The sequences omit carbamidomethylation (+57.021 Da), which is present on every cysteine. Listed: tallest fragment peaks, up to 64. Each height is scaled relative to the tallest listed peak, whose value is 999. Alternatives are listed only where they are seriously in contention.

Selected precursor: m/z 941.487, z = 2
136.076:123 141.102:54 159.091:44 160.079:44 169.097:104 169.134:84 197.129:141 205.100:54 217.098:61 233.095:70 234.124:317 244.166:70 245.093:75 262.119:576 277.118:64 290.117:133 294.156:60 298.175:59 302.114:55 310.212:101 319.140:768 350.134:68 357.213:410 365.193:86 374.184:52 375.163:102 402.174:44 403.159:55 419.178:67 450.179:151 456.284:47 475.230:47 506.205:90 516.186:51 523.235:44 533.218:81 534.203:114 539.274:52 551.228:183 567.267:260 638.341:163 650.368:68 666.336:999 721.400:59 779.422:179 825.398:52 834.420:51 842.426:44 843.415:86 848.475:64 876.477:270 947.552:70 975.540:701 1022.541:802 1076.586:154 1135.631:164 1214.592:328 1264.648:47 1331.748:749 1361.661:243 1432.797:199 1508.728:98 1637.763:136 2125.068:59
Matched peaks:
357.213	y4+
456.284	y5+ +V
650.368	y7+ +GH
721.400	y8+ +A
1022.541	y11+ +PGF
1135.631	y12+ +L
1331.748	y14+ +PV
1432.797	y15+ +T
262.119	b2+ +NF
319.140	b3+ +G
450.179	b4+ +M
551.228	b5+ +T
245.093	b2-NH3+
302.114	b3-NH3+
533.218	b5-H2O+
534.203	b5-NH3+
842.426	b8-H2O+
843.415	b8-NH3+
1214.592	b12-H2O+
1508.728	b15-NH3+
234.124	a2+
523.235	a5+
141.102	int(PA-CO)
169.097	int(PA)
169.134	int(PV-CO)
197.129	int(PV)
205.100	int(MT-CO)
233.095	int(MT)
290.117	int(GMT)
294.156	int(GHV)
298.175	int(TPV)
310.212	int(PVL)
365.193	int(AGHV)
567.267	int(PGFAGH)
Peptide: NFGMTPVLPGFAGHVPAGL (0.99)
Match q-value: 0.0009
Source protein: Alpha-N-acetylglucosaminidase (NEMVEDRAFT_v1g89359, A7RQ06)
Position in protein: 173-191
Specificity: one end was not made by the enzyme
Order not shown by the fragments: N1-F2, P6-V7, P9-F11, G13-H14, P16-L19

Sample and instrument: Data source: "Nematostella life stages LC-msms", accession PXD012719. The sample was prepared from Nematostella vectensis. The proteins had been digested by trypsin. Spectrometer: Q Exactive. Multiply charged fragments may be listed at their singly charged m/z, since the data were charge-deconvoluted.